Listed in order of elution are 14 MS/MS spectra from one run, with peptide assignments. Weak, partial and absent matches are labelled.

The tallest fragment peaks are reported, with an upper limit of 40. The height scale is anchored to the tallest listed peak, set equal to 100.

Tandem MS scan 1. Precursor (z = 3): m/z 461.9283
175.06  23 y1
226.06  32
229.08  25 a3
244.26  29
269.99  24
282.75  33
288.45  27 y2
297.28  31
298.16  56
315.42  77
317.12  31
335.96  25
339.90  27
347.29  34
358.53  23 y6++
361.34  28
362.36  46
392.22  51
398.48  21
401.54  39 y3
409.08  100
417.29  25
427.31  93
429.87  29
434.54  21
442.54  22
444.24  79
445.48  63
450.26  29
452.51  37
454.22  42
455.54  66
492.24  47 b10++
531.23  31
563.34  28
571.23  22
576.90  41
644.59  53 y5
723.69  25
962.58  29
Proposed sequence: GKANAQVANEIIR
Confidence: likely, 75%
Not ruled out: anything else (unlikely, 25%)

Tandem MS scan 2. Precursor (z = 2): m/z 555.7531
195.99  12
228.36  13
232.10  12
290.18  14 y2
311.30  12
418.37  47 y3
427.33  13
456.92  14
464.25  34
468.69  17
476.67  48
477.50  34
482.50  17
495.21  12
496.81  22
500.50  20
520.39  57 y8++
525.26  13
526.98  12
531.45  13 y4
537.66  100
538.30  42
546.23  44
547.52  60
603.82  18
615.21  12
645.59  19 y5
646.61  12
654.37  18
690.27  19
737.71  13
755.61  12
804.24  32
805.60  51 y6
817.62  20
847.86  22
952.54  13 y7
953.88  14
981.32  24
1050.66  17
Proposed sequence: ASFC(+57.02)NLQDR
Confidence: confident, 98%

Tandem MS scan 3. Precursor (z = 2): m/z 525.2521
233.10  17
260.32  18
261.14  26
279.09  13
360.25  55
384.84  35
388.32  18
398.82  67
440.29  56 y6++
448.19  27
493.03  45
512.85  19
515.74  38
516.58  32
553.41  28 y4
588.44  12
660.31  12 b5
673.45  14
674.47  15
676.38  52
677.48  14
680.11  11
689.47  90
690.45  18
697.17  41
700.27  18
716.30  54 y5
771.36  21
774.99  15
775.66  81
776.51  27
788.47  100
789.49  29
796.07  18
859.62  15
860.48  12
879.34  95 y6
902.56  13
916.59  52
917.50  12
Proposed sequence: GIYYYNEK
Confidence: likely, 80%
Not ruled out: anything else (unlikely, 20%)

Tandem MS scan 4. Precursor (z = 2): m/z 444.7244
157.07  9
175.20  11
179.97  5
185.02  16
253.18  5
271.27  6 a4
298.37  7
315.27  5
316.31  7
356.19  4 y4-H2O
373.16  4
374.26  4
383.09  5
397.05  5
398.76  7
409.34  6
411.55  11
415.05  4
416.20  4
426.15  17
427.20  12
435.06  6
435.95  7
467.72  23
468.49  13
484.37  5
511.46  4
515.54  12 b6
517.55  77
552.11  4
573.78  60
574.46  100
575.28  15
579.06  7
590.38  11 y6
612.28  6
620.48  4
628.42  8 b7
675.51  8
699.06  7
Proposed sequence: GAGITDLAGN
Confidence: possible, 55%
Not ruled out: anything else (possible, 45%)

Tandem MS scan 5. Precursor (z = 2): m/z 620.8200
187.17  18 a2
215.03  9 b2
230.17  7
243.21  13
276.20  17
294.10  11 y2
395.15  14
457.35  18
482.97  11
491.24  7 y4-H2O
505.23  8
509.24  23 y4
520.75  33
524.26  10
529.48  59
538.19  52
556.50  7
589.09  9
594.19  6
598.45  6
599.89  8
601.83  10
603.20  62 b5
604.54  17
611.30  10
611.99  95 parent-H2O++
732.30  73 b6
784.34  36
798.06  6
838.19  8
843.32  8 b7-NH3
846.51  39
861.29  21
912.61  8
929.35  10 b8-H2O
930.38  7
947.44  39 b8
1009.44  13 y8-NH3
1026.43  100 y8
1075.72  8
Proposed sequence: ITEKMEKSM(+15.99)K
Confidence: unlikely, 25%
Not ruled out: anything else (likely, 75%)

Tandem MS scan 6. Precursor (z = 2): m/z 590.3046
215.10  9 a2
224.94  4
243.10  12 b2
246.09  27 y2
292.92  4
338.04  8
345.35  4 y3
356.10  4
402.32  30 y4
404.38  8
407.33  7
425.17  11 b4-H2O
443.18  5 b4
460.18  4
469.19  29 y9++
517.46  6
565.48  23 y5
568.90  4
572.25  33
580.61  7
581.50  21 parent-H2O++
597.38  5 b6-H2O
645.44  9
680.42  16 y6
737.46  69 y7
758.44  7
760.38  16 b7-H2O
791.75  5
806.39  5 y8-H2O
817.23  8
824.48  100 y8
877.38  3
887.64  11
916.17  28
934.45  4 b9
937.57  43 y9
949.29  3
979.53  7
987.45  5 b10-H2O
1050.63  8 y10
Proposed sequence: EILSGDYGVAR
Confidence: confident, 99%

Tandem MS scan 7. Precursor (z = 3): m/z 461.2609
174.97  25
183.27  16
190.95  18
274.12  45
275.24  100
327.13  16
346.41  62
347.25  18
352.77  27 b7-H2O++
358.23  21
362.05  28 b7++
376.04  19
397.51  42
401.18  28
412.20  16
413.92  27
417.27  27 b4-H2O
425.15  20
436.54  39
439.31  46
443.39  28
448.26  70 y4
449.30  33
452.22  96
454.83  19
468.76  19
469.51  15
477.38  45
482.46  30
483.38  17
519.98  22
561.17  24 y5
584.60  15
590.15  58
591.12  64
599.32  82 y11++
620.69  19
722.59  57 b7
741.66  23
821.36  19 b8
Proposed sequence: ALLHSAEVLTEAK
Confidence: likely, 70%
Not ruled out: anything else (unlikely, 30%)

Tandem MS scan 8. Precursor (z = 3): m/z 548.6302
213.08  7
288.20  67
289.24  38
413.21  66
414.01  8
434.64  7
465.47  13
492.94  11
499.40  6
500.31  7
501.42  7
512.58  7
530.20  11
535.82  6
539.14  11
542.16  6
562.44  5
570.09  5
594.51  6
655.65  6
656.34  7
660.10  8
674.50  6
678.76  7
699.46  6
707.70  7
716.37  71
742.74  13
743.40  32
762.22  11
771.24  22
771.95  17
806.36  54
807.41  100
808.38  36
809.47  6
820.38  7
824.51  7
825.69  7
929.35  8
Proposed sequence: unassigned

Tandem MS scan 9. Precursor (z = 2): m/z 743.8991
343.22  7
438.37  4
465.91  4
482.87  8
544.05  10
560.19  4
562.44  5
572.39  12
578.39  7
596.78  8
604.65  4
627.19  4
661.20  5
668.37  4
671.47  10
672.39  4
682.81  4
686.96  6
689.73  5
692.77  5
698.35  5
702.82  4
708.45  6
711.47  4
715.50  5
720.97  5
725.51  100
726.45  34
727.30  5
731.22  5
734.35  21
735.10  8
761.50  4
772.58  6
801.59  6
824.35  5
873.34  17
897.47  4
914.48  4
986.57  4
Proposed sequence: not identified

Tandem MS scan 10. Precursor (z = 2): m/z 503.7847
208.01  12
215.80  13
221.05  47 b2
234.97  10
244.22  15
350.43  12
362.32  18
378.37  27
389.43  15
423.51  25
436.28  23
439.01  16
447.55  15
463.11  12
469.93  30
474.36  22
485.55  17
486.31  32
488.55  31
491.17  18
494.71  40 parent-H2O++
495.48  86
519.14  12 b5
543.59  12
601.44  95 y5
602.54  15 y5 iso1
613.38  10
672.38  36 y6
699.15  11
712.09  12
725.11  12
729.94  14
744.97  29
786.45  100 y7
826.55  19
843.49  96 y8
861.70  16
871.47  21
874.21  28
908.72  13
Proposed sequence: YGNAIDILK
Confidence: likely, 80%
Not ruled out: anything else (unlikely, 20%)

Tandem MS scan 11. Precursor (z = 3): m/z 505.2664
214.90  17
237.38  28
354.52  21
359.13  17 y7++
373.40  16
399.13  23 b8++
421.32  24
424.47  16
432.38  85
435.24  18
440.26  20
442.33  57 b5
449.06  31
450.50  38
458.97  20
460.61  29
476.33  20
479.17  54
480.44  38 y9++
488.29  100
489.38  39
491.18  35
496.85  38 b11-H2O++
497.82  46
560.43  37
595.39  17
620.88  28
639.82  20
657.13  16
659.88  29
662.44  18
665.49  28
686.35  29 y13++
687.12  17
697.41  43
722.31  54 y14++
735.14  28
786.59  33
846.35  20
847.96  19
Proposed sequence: AAADLINQAAAEVEK
Confidence: unlikely, 35%
Not ruled out: anything else (likely, 65%)

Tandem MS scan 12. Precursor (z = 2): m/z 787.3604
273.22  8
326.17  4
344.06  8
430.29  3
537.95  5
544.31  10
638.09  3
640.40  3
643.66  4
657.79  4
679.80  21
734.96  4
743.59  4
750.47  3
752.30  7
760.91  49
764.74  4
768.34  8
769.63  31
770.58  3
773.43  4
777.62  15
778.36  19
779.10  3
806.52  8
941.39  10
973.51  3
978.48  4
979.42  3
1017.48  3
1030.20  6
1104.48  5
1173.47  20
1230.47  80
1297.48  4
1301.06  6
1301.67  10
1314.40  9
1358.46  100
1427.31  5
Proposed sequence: no confident match

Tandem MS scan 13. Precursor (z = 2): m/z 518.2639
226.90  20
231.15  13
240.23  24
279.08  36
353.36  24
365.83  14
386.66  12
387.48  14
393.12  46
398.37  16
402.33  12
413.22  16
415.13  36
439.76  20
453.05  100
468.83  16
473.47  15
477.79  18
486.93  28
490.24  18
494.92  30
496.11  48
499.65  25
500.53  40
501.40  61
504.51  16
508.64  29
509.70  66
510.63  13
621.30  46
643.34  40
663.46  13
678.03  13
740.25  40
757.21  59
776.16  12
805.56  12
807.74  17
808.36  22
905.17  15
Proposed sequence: unknown

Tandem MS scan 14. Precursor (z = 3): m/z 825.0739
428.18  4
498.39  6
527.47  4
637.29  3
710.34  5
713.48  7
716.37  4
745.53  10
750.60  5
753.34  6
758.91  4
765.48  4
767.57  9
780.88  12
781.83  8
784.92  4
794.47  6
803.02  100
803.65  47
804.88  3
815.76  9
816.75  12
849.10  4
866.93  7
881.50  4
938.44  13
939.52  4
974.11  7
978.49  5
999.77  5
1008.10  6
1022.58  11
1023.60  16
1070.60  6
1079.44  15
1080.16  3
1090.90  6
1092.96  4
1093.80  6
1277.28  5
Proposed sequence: none found

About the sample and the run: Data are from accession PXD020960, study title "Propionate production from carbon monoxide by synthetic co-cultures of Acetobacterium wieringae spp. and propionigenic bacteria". Organisms in this study: Acetobacterium wieringae and Anaerotignum neopropionicum DSM 3847. Sample details: strain: Acetobacterium wieringae strain JM + Anaerotignum neopropionicum DSM 3847; material: cell pellet; treatment: carbon monoxide with 20 mM acetate; medium: basal medium with 1 mM formate, 0.1 g/L yeast extract, 20 mM acetate, CO/N2/CO2 (50:30:20) headspace; time: day 15; extract: SDS lysate, in-gel trypsin digest; fraction: gel slice 2. The digesting enzyme was trypsin. Spectra from LTQ Orbitrap, fragmentation method CID. Expect fragment mass errors of up to 0.5 m/z.